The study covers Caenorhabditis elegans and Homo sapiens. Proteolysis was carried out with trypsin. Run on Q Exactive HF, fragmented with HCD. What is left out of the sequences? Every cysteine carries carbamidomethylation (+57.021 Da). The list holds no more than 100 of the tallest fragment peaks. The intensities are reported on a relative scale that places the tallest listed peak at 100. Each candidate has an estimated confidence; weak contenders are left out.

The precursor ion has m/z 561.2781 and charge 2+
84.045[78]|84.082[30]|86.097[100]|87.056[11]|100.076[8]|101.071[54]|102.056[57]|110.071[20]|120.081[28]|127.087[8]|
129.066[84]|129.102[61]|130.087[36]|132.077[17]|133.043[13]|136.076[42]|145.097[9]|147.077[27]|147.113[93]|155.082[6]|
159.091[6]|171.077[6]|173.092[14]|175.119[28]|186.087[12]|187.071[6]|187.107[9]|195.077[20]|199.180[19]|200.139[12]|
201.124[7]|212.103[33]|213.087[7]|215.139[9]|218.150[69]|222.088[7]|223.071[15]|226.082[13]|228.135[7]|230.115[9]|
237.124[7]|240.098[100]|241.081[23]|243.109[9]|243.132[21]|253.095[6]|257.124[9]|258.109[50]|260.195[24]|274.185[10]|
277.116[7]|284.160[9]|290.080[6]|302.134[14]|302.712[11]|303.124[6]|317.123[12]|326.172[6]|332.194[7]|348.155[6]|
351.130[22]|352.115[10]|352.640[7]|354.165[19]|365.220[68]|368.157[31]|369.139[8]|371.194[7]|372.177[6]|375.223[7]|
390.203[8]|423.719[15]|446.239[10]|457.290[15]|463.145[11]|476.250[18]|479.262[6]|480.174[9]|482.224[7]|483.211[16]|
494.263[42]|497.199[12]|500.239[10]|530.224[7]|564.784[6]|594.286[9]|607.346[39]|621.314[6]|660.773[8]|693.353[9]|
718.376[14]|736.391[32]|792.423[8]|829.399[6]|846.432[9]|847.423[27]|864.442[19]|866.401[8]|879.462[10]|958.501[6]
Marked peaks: 147.113 y1 +K, 218.150 y2 +A, 365.220 y3 +F, 494.263 y4 +E, 607.346 y5 +L, 736.391 y6 +E, 864.442 y7 +Q, 258.109 b2 +EQ, 129.102 y1-H2O, 130.087 y1-NH3, 200.139 y2-H2O, 201.124 y2-NH3, 476.250 y4-H2O, 718.376 y6-H2O, 846.432 y7-H2O, 847.423 y7-NH3, 423.719 y7-H2O^2, 240.098 b2-H2O, 241.081 b2-NH3, 368.157 b3-H2O, 369.139 b3-NH3, 497.199 b4-H2O, 102.056 a1, 230.115 a2, 215.139 int EL-CO, 243.132 int EL, 257.124 int QQ, 277.116 int EF, 348.155 int EFA, 354.165 int ELE-H2O, 371.194 int QEL, 372.177 int ELE, 390.203 int LEF, 500.239 int QELE, 84.045 imm E-H2O, 84.082 imm K-NH3, 86.097 imm L/I, 101.071 imm Q, 120.081 imm F
Candidate sequences:
* EQQELEFAK: 0.99
Modifications: none
Precursor error: +1.4 ppm
Share of listed intensity explained: 62%
Cleavages seen: 7 of 8
Taxon: Caenorhabditis elegans